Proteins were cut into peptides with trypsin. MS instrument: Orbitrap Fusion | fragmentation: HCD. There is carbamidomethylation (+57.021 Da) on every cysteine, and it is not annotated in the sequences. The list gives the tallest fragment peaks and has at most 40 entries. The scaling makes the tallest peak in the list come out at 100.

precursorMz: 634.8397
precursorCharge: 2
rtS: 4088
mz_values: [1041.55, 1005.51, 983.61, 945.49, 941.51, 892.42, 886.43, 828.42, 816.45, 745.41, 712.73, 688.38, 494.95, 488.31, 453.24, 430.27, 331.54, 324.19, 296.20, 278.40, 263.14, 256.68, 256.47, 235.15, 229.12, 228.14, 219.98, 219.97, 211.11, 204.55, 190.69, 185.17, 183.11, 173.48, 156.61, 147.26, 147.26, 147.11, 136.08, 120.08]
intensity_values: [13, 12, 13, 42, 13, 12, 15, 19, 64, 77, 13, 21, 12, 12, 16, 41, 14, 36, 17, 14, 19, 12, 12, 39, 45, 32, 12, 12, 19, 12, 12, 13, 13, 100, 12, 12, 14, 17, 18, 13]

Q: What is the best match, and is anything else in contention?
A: (-17.03)-QLVEAGAEVEIK, 0.98

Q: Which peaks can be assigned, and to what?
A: 147.11 (y1) | 488.31 (y4) | 745.41 (y7) | 816.45 (y8) | 945.49 (y9) | 324.19 (b3) | 453.24 (b4) | 296.20 (a3)

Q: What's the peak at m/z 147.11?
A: The peak at m/z 147.11 comes from y1, that is, the last residue (K), charge 1+.

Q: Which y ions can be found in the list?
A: y1, y4, y7, y8 and y9.

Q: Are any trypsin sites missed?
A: None were missed.